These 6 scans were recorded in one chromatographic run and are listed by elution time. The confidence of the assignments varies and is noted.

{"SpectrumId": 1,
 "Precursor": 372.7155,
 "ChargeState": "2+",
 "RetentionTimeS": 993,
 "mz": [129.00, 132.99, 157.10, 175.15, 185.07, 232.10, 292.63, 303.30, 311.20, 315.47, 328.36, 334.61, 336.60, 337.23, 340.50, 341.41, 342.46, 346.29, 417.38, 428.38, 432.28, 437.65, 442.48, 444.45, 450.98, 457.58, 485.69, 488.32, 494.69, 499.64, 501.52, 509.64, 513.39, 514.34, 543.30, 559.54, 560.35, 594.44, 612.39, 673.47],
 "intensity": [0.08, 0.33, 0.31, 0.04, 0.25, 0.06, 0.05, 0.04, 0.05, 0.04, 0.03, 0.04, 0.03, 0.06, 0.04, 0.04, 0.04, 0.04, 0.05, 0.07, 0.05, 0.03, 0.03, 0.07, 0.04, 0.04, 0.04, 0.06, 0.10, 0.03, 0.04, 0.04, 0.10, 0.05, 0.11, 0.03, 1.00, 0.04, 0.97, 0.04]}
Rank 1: ALKEAVN
Posterior probability: 95%
Mods: none
Precursor mass error: -1.8 ppm
Stretches of unproven order: none
What each peak is: y(1) at 132.99, a(2) at 157.10, b(2) at 185.07, y(2) at 232.10, y(3) at 303.30, y(6)^2+ at 337.23, y(4) at 432.28, b(5) at 513.39, y(5)-NH3 at 543.30, y(5) at 560.35, b(6)-H2O at 594.44, b(6) at 612.39, y(6) at 673.47

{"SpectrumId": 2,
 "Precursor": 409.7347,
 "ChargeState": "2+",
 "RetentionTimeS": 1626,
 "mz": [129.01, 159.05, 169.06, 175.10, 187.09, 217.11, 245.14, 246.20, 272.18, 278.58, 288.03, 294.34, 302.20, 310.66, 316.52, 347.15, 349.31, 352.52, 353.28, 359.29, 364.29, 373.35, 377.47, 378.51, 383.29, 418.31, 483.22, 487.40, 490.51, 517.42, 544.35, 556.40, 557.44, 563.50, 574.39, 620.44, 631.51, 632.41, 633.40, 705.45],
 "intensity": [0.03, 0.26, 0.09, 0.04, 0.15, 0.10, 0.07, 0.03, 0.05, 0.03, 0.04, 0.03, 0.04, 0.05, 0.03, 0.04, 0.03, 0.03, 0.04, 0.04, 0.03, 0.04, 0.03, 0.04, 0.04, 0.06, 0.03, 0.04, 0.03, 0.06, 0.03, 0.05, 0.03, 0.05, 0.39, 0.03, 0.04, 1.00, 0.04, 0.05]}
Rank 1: SVDVAISK
Posterior probability: 75%
What each peak is: a(2) at 159.05, b(2)-H2O at 169.06, b(2) at 187.09, y(2)-NH3 at 217.11, b(3) at 302.20, b(4)-H2O at 383.29, y(4) at 418.31, y(5) at 517.42, y(6) at 632.41, y(6) M+1 at 633.40

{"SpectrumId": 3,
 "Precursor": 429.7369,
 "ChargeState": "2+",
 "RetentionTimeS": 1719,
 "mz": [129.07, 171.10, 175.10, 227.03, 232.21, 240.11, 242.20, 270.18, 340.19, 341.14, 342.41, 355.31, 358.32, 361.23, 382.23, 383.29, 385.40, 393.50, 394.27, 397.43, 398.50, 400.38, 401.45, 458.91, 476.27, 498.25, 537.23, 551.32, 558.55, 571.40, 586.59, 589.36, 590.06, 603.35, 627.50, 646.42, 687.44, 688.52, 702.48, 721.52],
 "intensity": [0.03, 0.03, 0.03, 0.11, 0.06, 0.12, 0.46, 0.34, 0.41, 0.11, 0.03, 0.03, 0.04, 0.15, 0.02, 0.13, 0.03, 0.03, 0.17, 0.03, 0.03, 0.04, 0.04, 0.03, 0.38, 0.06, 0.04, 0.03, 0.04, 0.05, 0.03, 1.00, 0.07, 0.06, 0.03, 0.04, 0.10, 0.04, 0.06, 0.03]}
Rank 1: LGVIDGER
Posterior probability: 90%
Mods: none
Precursor mass error: -1.7 ppm
Stretches of unproven order: L1-G2, G6-E7
What each peak is: b(2) at 171.10, y(1) at 175.10, a(3) at 242.20, b(3) at 270.18, a(4) at 355.31, y(3) at 361.23, b(4) at 383.29, y(4) at 476.27, b(5) at 498.25, y(5)-H2O at 571.40, y(5) at 589.36

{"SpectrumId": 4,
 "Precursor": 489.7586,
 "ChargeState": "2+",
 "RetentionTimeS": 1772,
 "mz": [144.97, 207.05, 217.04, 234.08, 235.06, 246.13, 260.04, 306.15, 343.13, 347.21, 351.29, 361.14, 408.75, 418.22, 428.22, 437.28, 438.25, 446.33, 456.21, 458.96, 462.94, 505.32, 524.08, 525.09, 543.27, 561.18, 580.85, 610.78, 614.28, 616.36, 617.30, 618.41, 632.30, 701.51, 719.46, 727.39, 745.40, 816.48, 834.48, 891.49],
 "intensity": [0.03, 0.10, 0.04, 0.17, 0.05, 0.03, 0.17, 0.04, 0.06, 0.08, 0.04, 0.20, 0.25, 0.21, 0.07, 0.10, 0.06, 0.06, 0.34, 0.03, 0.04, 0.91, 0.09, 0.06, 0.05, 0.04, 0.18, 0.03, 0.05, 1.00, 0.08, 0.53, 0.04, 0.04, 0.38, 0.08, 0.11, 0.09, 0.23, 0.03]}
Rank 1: SGTDIASISK
Posterior probability: 60%
Could also be: SGTIDASISK, 10%
Two adjacent residues could be the other way round.
What each peak is for the first candidate: b(2) at 144.97, y(2)-NH3 at 217.04, y(2) at 234.08, b(3) at 246.13, b(4)-H2O at 343.13, y(3) at 347.21, b(4) at 361.14, y(8)-H2O^2+ at 408.75, y(8)^2+ at 418.22, y(9)-H2O^2+ at 437.28, b(5)-H2O at 456.21, y(5) at 505.32, b(7)-H2O at 614.28, y(6) at 618.41, b(7) at 632.30, b(8)-H2O at 727.39, b(8) at 745.40, y(8)-H2O at 816.48, y(8) at 834.48, y(9) at 891.49

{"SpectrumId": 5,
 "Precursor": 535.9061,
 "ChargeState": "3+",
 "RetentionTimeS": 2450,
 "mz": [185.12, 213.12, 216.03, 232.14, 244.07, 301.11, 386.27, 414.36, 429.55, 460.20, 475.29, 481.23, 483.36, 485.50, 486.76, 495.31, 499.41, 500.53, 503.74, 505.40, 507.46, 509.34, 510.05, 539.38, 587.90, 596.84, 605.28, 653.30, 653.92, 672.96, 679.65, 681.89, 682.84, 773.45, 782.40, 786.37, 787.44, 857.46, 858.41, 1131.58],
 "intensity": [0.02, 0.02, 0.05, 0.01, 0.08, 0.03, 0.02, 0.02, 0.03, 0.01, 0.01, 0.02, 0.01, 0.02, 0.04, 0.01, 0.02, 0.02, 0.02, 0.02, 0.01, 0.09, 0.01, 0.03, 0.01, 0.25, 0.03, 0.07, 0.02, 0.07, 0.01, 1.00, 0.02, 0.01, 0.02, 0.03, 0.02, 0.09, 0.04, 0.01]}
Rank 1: unidentified

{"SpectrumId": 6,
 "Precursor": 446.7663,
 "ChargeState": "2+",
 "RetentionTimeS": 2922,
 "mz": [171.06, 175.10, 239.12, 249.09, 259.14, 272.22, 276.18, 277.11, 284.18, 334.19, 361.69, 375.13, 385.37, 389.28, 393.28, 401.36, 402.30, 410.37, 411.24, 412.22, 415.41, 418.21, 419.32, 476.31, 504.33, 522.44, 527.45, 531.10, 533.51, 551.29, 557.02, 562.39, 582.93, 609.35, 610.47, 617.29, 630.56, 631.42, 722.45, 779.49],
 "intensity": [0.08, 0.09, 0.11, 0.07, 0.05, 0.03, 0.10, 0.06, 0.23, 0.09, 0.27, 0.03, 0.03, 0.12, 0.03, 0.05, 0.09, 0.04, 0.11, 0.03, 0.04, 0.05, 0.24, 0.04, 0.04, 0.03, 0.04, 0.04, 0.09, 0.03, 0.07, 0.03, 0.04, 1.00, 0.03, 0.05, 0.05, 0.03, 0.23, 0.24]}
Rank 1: LGLYGLTR
Posterior probability: 90%
Mods: none
Precursor mass error: +0.3 ppm
Stretches of unproven order: Y4-G5
What each peak is: b(2) at 171.06, y(1) at 175.10, y(2)-NH3 at 259.14, y(2) at 276.18, b(3) at 284.18, y(6)^2+ at 361.69, y(3) at 389.28, a(4) at 419.32, a(5) at 476.31, b(5) at 504.33, y(5) at 609.35, y(5) M+1 at 610.47, b(6) at 617.29, y(6) at 722.45, y(7) at 779.49

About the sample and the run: Peptides were produced with trypsin as the protease. Fragments were measured at unit resolution, so match them within 0.5 m/z.